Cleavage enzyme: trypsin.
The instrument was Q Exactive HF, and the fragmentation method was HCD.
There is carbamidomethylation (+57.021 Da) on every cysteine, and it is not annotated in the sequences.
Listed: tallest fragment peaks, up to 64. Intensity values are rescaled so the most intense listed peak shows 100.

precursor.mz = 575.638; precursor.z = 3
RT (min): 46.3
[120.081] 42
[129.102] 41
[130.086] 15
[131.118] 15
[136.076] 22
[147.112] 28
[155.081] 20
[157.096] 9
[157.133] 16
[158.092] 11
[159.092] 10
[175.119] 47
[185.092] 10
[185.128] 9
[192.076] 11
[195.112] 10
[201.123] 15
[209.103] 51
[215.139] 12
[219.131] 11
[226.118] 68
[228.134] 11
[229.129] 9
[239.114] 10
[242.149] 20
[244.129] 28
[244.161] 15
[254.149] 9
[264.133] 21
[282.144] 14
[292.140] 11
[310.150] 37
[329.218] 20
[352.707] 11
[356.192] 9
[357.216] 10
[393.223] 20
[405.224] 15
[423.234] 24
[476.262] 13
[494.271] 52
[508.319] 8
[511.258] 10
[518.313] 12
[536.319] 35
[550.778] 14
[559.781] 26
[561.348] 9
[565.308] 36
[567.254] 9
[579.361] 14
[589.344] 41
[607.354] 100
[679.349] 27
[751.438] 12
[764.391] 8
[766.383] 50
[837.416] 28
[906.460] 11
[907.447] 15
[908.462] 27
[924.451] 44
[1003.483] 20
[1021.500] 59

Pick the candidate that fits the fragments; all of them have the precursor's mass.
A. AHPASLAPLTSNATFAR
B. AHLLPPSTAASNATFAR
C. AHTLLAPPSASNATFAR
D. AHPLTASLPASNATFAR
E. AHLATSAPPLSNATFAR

Answer: C
Looking at matched b and y ions, we get 7 for A, 9 for B, 17 for C, 8 for D and 7 for E.

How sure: very strong
Annotated peaks:
y1: 175.119
y3: 393.223
y4: 494.271
y5: 565.308
y6: 679.349
y7: 766.383
y8: 837.416
y9: 924.451
y10: 1021.500
y10^2+: 511.258
y11^2+: 559.781
b2: 209.103
b3: 310.150
b4: 423.234
b5: 536.319
b6: 607.354
b7^2+: 352.707
y1-NH3: 158.092
y2-NH3: 229.129
y4-H2O: 476.262
y11-H2O^2+: 550.778
b3-H2O: 292.140
b4-H2O: 405.224
b6-H2O: 589.344
a5: 508.319
a6: 579.361
int(PS-CO): 157.096
int(LA-CO): 157.133
int(PS): 185.092
int(LA): 185.128
int(PP): 195.112
int(TL): 215.139
int(HT): 239.114
int(PPS-H2O): 264.133
int(PPS): 282.144
F immonium: 120.081